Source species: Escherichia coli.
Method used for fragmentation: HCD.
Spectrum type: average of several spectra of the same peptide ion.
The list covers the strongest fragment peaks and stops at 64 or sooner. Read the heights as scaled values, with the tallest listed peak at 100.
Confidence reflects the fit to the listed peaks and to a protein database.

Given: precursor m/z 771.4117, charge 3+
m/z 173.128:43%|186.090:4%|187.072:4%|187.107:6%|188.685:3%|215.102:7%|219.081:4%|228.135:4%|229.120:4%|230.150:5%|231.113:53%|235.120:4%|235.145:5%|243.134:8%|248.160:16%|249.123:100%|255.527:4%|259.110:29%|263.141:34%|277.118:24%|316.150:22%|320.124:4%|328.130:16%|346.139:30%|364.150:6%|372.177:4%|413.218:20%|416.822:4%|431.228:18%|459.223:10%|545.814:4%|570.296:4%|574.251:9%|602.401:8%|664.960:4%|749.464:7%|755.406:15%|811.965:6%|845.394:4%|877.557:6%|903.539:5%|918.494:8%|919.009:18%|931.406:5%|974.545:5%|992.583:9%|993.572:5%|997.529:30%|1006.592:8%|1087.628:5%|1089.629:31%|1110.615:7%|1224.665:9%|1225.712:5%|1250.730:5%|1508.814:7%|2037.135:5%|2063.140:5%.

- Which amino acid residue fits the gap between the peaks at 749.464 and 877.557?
  The match is lysine (K): gap 128.093, residue mass 128.095.

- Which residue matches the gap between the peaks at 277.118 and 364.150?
  Observed 87.032, residue mass 87.032, matched to serine (S).

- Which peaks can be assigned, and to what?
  {"248.16": "y2", "602.40": "y5", "749.46": "y6", "877.56": "y7", "1006.59": "y8", "1250.73": "y10", "1508.81": "y12", "918.49": "y15++", "277.12": "b2", "364.15": "b3", "230.15": "y2-H2O", "259.11": "b2-H2O", "346.14": "b3-H2O", "459.22": "b4-H2O", "574.25": "b5-H2O", "249.12": "a2", "316.15": "internal SID", "372.18": "internal LEE"}

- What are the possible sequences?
  #1 EFSIDVLEEMLEKFRVVTK: very high, 99%